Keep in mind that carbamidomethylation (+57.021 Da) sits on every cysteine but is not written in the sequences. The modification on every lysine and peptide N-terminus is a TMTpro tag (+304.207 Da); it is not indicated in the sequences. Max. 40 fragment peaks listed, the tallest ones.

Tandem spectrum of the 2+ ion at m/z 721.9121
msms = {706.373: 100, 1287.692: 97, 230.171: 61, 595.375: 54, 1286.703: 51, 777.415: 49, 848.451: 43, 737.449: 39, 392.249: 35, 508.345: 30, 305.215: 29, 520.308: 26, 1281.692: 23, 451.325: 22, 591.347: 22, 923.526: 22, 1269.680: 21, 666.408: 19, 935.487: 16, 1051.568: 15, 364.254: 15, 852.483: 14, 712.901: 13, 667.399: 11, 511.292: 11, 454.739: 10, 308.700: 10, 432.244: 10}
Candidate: SQEAGASGK [very low]; SQAEGASGK [very low]; SQEGAASGK [very low]
Measured neutral mass: 1441.810 Da
Peaks accounted for for the first candidate:
* 595.375 = y3
* 777.415 = b5
* 848.451 = b6
* 392.249 = b1
* 508.345 = y2
* 305.215 = tag ion
* 520.308 = b2
* 451.325 = y1
* 923.526 = y7
* 666.408 = y4
* 935.487 = b7
* 1051.568 = y8
* 364.254 = a1
* 712.901 = parent-H2O(2+)

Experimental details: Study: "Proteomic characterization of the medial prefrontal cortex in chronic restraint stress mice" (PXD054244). Source organism: Mus musculus. Conditions of this sample: material: medial prefrontal cortex. The peptides come from proteins digested with trypsin. Measured on Orbitrap Fusion Lumos.